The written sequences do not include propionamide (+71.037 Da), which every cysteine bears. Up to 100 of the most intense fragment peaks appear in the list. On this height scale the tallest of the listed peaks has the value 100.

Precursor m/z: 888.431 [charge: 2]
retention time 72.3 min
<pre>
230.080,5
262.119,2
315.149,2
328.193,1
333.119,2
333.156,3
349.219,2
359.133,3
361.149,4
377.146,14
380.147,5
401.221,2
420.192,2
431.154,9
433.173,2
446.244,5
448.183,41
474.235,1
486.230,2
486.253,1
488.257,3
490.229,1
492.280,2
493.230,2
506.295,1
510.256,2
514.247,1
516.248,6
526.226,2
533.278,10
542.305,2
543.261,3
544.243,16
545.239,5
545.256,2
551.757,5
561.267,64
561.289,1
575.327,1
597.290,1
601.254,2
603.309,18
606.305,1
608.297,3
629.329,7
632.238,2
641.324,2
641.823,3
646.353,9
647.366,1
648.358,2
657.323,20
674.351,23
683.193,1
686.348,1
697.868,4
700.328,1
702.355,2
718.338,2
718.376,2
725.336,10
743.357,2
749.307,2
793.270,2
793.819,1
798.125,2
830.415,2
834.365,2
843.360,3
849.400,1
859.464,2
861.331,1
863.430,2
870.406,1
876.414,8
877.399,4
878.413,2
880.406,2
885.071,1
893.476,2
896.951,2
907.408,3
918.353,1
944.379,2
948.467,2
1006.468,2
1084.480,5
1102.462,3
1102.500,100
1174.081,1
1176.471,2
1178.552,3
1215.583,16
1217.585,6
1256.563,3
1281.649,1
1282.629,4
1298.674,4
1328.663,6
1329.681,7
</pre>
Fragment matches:
* 603.309 = y5
* 718.338 = y6
* 876.414 = y8
* 1102.500 = y10
* 551.757 = y10++
* 1215.583 = y11
* 608.297 = y11++
* 1328.663 = y12
* 230.080 = b2
* 377.146 = b3
* 448.183 = b4
* 561.267 = b5
* 674.351 = b6
* 700.328 = y6-H2O
* 1084.480 = y10-H2O
* 359.133 = b3-H2O
* 431.154 = b4-NH3
* 543.261 = b5-H2O
* 544.243 = b5-NH3
* 657.323 = b6-NH3
* 646.353 = a6
* 262.119 = int. NF
* 333.156 = int. NFA
* 446.244 = int. NFAL
Best candidate: DNFALIPEGTN[Deamidated]GIEER
Confidence in the match: 0.98
Intensity explained: 67%
Bonds covered: 8 of 15
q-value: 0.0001
Protein: Dihydropyrimidinase-related protein 4 (DPYSL4, O14531)
Residues the ladder does not order: D1-N2, P7-E8, G9-T10, G12-R16

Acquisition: The material is from Homo sapiens. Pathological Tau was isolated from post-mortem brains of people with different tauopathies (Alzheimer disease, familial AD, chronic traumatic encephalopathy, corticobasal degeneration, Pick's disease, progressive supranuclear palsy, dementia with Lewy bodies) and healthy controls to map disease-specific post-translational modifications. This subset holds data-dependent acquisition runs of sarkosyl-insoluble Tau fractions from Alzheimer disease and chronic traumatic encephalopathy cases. Experimental condition: material: cerebral cortex; clinical group: chronic traumatic encephalopathy; extract: sarkosyl-insoluble fraction. The protein sample was treated with trypsin for digestion. Source instrument: timsTOF Pro.